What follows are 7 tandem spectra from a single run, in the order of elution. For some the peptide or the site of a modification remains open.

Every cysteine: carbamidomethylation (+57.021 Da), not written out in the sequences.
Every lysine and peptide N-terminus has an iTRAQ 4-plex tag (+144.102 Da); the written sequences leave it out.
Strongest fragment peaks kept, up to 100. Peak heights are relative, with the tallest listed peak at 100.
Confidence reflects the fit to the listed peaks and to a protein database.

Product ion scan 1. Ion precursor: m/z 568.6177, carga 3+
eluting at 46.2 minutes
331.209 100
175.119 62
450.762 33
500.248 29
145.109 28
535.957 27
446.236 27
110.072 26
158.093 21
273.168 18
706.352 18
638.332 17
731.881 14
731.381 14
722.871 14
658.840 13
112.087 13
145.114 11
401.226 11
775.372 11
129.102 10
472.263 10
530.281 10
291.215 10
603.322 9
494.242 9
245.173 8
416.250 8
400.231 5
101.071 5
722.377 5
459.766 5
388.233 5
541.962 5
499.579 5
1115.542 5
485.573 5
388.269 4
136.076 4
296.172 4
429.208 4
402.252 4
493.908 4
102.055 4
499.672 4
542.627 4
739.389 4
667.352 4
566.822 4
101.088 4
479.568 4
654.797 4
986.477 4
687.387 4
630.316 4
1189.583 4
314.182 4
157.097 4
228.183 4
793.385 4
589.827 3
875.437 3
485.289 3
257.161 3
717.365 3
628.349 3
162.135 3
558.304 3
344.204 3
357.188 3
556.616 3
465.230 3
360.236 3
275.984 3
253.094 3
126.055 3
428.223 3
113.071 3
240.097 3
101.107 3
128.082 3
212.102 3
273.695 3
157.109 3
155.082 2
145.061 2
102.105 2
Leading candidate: QQASKSPY[Phospho]N[Deamidated]GVR
How sure: 0.60
Competing matches: none
Fragment assignments: 175.119 y1+; 331.209 y3+; 446.236 y4+; 273.168 b1+; 401.226 b2+; 472.263 b3+; 416.250 b5++; 459.766 b6++; 157.109 y1-H2O+; 158.093 y1-NH3+; 257.161 y2-NH3+; 314.182 y3-NH3+; 428.223 y4-H2O+; 429.208 y4-NH3+; 450.762 b6-H2O++; 245.173 a1+; 535.957 precursor-H3PO4+++; 129.102 int(GV-CO); 157.097 int(GV); 360.236 int(SK); 101.071 Q immonium; 112.087 R-NH3 immonium; 136.076 Y immonium; 145.109 tag ion

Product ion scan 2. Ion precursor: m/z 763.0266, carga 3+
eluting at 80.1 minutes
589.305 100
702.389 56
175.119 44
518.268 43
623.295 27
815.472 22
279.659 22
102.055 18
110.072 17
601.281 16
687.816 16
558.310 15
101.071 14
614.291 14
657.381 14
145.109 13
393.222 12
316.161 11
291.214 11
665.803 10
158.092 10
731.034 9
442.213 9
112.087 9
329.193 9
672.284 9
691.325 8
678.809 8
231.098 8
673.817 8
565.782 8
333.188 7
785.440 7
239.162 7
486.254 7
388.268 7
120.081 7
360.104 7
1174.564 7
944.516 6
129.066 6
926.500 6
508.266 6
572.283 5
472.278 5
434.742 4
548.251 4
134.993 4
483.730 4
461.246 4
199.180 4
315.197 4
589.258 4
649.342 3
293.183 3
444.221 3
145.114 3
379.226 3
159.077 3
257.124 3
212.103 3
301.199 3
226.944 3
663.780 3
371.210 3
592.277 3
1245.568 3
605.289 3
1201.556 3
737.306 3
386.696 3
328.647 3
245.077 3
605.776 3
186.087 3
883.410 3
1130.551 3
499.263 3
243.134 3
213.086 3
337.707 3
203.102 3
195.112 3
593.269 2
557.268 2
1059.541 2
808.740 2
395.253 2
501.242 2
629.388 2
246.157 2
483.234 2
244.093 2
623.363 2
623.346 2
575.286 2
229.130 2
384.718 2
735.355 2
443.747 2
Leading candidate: S[Phospho]RTSVQTEDDQ[Deamidated]LIAGQSAR
How sure: 0.90
Competing matches: none
Fragment assignments: 175.119 y1+; 246.157 y2+; 333.188 y3+; 461.246 y4+; 518.268 y5+; 589.305 y6+; 702.389 y7+; 815.472 y8+; 944.516 y9+; 1059.541 y10+; 1174.564 y11+; 328.647 b4++; 883.410 b6+; 442.213 b6++; 672.284 b10++; 158.092 y1-NH3+; 229.130 y2-NH3+; 316.161 y3-NH3+; 444.221 y4-NH3+; 501.242 y5-NH3+; 572.283 y6-NH3+; 926.500 y9-H2O+; 558.310 b4-H3PO4+; 279.659 b4-H3PO4++; 657.381 b5-H3PO4+; 329.193 b5-H3PO4++; 785.440 b6-H3PO4+; 393.222 b6-H3PO4++; 443.747 b7-H3PO4++; 483.730 b7-H2O++; 508.266 b8-H3PO4++; 548.251 b8-H2O++; 1130.551 b9-H3PO4+; 565.782 b9-H3PO4++; 623.295 b10-H3PO4++; 687.816 b11-H3PO4++; 129.066 int(AG); 159.077 int(SA); 186.087 int(GQ); 203.102 int(TE-CO); 213.086 int(TE-H2O); 231.098 int(TE); 243.134 int(Q[Deamidated]L); 245.077 int(ED); 257.124 int(AGQ); 360.104 int(EDD); 101.071 Q immonium; 102.055 E immonium; 112.087 R-NH3 immonium; 145.109 tag ion

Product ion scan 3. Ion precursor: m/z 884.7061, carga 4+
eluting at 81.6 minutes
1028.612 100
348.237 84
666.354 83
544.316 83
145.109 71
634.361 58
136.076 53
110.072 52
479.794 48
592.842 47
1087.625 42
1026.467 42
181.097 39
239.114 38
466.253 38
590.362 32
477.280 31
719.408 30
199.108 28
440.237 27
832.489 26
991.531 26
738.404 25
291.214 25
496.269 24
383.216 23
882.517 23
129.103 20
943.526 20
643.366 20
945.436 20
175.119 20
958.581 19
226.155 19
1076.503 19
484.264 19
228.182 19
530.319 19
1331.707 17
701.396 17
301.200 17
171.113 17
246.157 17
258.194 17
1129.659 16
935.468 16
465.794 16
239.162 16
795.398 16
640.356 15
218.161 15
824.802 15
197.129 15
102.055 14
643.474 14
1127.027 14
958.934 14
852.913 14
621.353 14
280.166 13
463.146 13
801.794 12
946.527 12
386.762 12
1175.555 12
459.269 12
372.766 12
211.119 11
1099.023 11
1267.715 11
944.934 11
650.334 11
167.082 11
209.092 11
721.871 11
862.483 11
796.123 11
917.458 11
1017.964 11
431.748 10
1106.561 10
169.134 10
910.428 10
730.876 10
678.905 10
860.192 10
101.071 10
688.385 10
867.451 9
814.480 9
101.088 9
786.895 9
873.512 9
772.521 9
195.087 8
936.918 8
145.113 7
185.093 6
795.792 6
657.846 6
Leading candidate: THTPS[Phospho]PTSPKSNS[Phospho]PQKHTPVLELEGK isolated at M+2
How sure: 0.55
Competing matches: THTPSPTS[Phospho]PKSNS[Phospho]PQKHTPVLELEGK isolated at M+2 (0.15); THTPS[Phospho]PTSPKS[Phospho]NSPQKHTPVLELEGK isolated at M+2 (0.10); THTPS[Phospho]PTS[Phospho]PKSNSPQKHTPVLELEGK isolated at M+2 (0.05)
Fragment assignments, assuming the first: 291.214 y1+; 348.237 y2+; 477.280 y3+; 590.362 y4+; 719.408 y5+; 832.489 y6+; 1028.612 y8+; 1129.659 y9+; 882.517 y13++; 246.157 b1+; 383.216 b2+; 484.264 b3+; 459.269 y3-H2O+; 701.396 y5-H2O+; 814.480 y6-H2O+; 873.512 y13-H2O++; 466.253 b3-H2O+; 650.334 b5-H3PO4+; 935.468 b8-H3PO4+; 218.161 a1+; 101.071 Q immonium; 102.055 E immonium; 110.072 H immonium; 145.109 tag ion

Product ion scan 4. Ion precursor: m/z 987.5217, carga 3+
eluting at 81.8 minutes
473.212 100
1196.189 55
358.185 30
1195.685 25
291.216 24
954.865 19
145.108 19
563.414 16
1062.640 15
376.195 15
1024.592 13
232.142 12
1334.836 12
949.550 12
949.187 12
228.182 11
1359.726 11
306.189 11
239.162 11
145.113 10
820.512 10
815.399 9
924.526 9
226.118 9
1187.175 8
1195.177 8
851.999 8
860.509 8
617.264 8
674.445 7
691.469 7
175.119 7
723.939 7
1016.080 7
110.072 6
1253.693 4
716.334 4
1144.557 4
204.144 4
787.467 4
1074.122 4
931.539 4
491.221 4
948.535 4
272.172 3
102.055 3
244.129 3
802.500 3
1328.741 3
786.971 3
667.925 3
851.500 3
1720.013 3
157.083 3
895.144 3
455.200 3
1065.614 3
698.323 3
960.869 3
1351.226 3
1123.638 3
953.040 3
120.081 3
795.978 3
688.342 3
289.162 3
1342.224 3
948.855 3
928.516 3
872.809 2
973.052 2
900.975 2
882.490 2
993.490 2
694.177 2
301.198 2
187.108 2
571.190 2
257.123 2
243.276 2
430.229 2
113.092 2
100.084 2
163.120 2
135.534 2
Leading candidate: SGS[Phospho]N[Deamidated]GSVVSLEQQQKIEEQKK
How sure: 0.90
Competing matches: none
Fragment assignments: 291.216 y1+; 563.414 y2+; 691.469 y3+; 820.512 y4+; 949.550 y5+; 1062.640 y6+; 1334.836 y7+; 667.925 y7++; 795.978 y9++; 924.526 y11++; 1024.592 y13++; 1074.122 y14++; 1195.685 y17++; 232.142 b1+; 289.162 b2+; 571.190 b4+; 674.445 y3-NH3+; 802.500 y4-H2O+; 931.539 y5-H2O+; 786.971 y9-H2O++; 787.467 y9-NH3++; 851.500 y10-NH3++; 1016.080 y13-NH3++; 1065.614 y14-NH3++; 1187.175 y17-NH3++; 358.185 b3-H3PO4+; 473.212 b4-H3PO4+; 617.264 b6-H3PO4+; 716.334 b7-H3PO4+; 815.399 b8-H3PO4+; 1144.557 b11-H3PO4+; 900.975 b15-H3PO4++; 204.144 a1+; 954.865 precursor-H3PO4+++; 187.108 int(SV); 226.118 int(GSV-H2O); 244.129 int(GSV); 257.123 int(QQ); 102.055 E immonium; 145.108 tag ion; 1196.189 y17++ M+1

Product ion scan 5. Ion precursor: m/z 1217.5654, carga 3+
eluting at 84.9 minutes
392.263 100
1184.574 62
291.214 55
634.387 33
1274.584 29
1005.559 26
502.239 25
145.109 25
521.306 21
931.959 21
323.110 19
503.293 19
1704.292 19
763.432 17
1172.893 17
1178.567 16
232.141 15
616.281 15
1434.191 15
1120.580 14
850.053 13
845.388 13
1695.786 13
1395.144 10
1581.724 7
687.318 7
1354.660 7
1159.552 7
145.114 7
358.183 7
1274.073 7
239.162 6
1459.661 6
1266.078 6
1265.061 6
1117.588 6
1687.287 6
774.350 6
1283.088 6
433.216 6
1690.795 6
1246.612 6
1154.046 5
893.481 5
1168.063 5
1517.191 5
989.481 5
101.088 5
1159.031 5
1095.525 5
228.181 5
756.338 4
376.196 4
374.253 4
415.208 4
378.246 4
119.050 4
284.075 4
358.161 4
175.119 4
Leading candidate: SGSGS[Phospho]GGASAKEAQ[Deamidated]EDRSQQQDDIEELETK
How sure: 0.50
Competing matches: SGSGS[Phospho]GGASAKEAQEDRSQQQDDIEELETK isolated at M+1 (0.25); SGSGS[Phospho]GGASAKEAQEDRSQQ[Deamidated]QDDIEELETK (0.05); SGSGS[Phospho]GGASAKEAQEDRSQ[Deamidated]QQDDIEELETK (0.05)
Fragment assignments, assuming the first: 291.214 y1+; 392.263 y2+; 521.306 y3+; 634.387 y4+; 763.432 y5+; 1005.559 y7+; 1120.580 y8+; 931.959 y14++; 989.481 y15++; 1154.046 y18++; 1354.660 y20++; 232.141 b1+; 376.196 b3+; 433.216 b4+; 374.253 y2-H2O+; 503.293 y3-H2O+; 358.183 b3-H2O+; 415.208 b4-H2O+; 502.239 b5-H3PO4+; 616.281 b7-H3PO4+; 687.318 b8-H3PO4+; 774.350 b9-H3PO4+; 845.388 b10-H3PO4+; 1117.588 b11-H3PO4+; 1690.795 b16-H3PO4+; 1095.525 b20-H3PO4++; 1159.552 b21-H3PO4++; 1274.584 b23-H3PO4++; 358.161 int(DIE); 145.109 tag ion

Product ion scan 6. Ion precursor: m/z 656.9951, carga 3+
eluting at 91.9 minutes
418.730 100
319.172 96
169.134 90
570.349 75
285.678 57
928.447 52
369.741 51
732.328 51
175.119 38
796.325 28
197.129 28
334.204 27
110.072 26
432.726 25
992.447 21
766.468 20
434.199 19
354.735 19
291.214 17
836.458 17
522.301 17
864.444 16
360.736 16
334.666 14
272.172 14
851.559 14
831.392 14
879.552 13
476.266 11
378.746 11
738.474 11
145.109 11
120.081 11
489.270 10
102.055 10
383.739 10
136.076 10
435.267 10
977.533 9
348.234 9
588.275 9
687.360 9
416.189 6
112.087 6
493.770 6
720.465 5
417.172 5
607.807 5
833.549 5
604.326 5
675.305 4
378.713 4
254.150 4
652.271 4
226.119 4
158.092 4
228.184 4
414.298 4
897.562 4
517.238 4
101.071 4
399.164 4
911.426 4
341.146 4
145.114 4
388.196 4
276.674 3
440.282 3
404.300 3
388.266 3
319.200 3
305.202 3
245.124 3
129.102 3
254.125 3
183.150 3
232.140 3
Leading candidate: IRS[Phospho]SPVLPVGSAM[Oxidation]N[Deamidated]GSR
How sure: 0.70
Competing matches: none
Fragment assignments: 175.119 y1+; 319.172 y3+; 434.199 y4+; 652.271 y6+; 796.325 y8+; 992.447 y10+; 414.298 b2+; 334.666 b4++; 864.444 b6+; 432.726 b6++; 977.533 b7+; 489.270 b7++; 158.092 y1-NH3+; 245.124 y2-NH3+; 416.189 y4-H2O+; 417.172 y4-NH3+; 517.238 y5-CH4SO+; 588.275 y6-CH4SO+; 675.305 y7-CH4SO+; 732.328 y8-CH4SO+; 831.392 y9-CH4SO+; 928.447 y10-CH4SO+; 570.349 b4-H3PO4+; 285.678 b4-H3PO4++; 334.204 b5-H3PO4++; 766.468 b6-H3PO4+; 383.739 b6-H3PO4++; 879.552 b7-H3PO4+; 440.282 b7-H3PO4++; 169.134 int(PV-CO); 197.129 int(PV); 254.150 int(PVG); 112.087 R-NH3 immonium; 145.109 tag ion

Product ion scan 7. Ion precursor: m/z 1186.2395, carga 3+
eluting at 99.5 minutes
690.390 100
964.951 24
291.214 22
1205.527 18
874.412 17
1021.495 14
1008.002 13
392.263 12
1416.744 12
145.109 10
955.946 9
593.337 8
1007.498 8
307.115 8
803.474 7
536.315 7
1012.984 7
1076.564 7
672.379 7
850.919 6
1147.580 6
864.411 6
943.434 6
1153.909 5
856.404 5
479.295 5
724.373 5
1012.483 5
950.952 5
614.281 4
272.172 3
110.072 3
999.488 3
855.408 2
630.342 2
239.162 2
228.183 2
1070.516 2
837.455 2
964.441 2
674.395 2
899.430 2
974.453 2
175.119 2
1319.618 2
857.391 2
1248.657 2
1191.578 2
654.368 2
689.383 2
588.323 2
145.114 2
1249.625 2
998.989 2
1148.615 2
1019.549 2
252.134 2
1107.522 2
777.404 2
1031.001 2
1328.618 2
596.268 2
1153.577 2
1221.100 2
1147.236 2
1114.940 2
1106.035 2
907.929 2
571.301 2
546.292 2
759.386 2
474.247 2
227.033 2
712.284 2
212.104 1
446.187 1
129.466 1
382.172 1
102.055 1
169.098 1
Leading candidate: SQNREDS[Phospho]FDYSKSNLPATAGSEIPGGSTK isolated at M+1
How sure: 0.95
Competing matches: none
Fragment assignments: 291.214 y1+; 392.263 y2+; 479.295 y3+; 536.315 y4+; 593.337 y5+; 690.390 y6+; 803.474 y7+; 1019.549 y9+; 1076.564 y10+; 1248.657 y12+; 1416.744 y14+; 474.247 b3+; 630.342 b4+; 759.386 b5+; 874.412 b6+; 672.379 y6-H2O+; 1249.625 y22-NH3++; 856.404 b6-H2O+; 857.391 b6-NH3+; 943.434 b7-H3PO4+; 1205.527 b9-H3PO4+; 864.411 b12-H3PO4++; 907.929 b13-H3PO4++; 964.951 b14-H3PO4++; 1021.495 b15-H3PO4++; 1191.578 b19-H3PO4++; 169.098 int(PA); 212.104 int(PGG); 102.055 E immonium; 145.109 tag ion

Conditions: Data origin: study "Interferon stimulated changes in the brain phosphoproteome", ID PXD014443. The analysed material came from Mus musculus. Experimental condition: material: primary astrocytes; extract: singly phosphorylated peptides; fraction: 2. Proteolytic enzyme: trypsin. Instrument: Q Exactive.